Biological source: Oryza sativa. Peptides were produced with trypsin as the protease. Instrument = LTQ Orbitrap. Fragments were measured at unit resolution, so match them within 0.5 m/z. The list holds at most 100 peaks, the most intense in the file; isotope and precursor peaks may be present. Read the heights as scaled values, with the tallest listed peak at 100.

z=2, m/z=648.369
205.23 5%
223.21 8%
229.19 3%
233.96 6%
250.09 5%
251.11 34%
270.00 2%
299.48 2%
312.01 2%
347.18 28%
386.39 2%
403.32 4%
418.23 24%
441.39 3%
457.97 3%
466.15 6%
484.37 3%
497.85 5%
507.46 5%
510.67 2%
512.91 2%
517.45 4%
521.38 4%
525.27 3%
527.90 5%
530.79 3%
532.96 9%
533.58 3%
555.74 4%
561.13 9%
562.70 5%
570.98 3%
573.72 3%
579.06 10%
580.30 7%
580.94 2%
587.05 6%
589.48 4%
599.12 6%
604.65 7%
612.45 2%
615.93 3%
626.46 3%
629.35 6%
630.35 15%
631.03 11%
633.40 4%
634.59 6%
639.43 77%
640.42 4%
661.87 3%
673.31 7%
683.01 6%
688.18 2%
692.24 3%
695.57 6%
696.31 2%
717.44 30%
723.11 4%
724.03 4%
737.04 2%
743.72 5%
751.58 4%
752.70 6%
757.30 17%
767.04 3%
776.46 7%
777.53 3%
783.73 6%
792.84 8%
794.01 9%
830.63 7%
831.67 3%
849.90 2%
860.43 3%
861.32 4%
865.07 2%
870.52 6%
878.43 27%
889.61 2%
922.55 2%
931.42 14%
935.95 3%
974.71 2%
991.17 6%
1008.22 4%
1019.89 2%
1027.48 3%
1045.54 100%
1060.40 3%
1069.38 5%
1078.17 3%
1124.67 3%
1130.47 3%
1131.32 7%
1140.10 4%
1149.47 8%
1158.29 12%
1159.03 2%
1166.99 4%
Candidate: HLNTIIADISAK
Probability correct: 0.99
Chemical formula: C57H98N16O18
Monoisotopic mass: 1294.7245 Da
Backbone bonds with an ion: 7 of 11
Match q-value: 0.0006
Neutral mass: 1294.723 Da
Order taken from the database: H1-L2, T4-I5, I9-A11
Peak labels: 223.21 (a(2)+) | 251.11 (b(2)+) | 347.18 (b(3)-H2O+) | 418.23 (y(4)+) | 532.96 (y(5)+) | 561.13 (b(5)-H2O+) | 579.06 (b(5)+) | 639.43 (p-H2O++) | 692.24 (b(6)+) | 717.44 (y(7)+) | 860.43 (b(8)-H2O+) | 878.43 (b(8)+) | 931.42 (y(9)+) | 1045.54 (y(10)+) | 1149.47 (b(11)+)